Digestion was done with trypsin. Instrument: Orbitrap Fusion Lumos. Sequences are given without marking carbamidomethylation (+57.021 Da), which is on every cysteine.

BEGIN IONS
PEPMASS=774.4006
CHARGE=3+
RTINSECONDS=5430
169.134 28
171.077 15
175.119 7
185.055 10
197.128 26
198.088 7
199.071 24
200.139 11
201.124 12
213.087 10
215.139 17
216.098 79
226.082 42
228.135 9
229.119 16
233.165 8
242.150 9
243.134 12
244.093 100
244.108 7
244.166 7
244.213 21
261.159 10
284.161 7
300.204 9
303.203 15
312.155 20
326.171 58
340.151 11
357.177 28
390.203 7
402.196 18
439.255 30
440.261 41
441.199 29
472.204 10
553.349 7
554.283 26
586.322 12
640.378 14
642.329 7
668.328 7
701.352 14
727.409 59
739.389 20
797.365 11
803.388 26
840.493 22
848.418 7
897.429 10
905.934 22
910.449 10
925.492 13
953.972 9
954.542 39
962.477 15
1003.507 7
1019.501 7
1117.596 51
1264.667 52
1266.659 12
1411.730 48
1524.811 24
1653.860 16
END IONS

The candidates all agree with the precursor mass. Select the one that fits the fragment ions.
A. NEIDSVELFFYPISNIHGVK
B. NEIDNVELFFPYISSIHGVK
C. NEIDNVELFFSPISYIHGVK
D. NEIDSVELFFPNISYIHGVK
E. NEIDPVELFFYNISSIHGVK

Answer: E

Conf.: secure
Peak labels: int. PV-CO = 169.134, int. PV = 197.128, int. NI-CO = 200.139, int. IS = 201.124, int. DP = 213.087, int. EI-CO = 215.139, a2 = 216.098, b2-H2O = 226.082, int. NI = 228.135, int. ID = 229.119, int. LF-CO = 233.165, int. EI = 243.134, b2 = 244.093, int. LF = 261.159, y3 = 303.203, int. DPV = 312.155, int. IDP = 326.171, b3-NH3 = 340.151, b3 = 357.177, int. ELF = 390.203, int. NISS = 402.196, int. PVEL = 439.255, y4 = 440.261, int. DPVE = 441.199, b4 = 472.204, y5 = 553.349, int. PVELF = 586.322, y6 = 640.378, b6 = 668.328, y7 = 727.409, b7 = 797.365, y8 = 840.493, b8 = 910.449, y16^2 = 925.492, y9 = 954.542, y10 = 1117.596, y11 = 1264.667, y12 = 1411.730, y13 = 1524.811, y14 = 1653.860